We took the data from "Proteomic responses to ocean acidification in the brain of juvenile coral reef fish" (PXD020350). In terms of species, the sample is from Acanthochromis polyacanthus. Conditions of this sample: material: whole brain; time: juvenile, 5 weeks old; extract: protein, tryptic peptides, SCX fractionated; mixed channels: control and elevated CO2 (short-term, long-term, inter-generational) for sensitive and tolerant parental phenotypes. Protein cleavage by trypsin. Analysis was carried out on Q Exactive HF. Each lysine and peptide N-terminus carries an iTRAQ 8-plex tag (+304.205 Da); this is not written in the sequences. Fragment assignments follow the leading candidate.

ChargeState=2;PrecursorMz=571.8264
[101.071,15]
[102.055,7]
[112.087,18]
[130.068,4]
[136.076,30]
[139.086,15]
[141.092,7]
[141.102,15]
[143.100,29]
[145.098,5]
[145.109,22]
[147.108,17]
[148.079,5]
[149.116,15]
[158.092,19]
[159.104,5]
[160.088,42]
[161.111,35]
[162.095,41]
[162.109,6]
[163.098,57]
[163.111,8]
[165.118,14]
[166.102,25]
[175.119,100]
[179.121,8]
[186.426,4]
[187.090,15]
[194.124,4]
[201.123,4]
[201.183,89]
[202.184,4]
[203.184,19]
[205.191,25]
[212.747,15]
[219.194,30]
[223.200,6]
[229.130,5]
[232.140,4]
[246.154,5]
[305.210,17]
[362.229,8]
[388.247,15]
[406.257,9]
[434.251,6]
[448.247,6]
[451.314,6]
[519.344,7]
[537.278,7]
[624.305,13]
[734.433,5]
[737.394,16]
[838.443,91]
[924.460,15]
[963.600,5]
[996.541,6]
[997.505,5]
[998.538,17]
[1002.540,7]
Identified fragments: y1 = 175.12, y2 = 246.15, y4 = 537.28, y5 = 624.31, y6 = 737.39, b1 = 406.26, b2 = 519.34, b4 = 734.43, y1-NH3 = 158.09, y2-NH3 = 229.13, imm Q = 101.07, imm R-NH3 = 112.09, imm Y = 136.08, cleaved tag = 305.21
Likeliest peptide: TISQYAR, 99%
Modifications: only the fixed ones
Elemental formula: C43[13C]7H83N14[15N]O15
Mass error: -1.4 ppm
Matched intensity: 25%
Backbone bonds with an ion: 6 of 6
Taxon: Acanthochromis polyacanthus
Order not fixed by the main ion series: none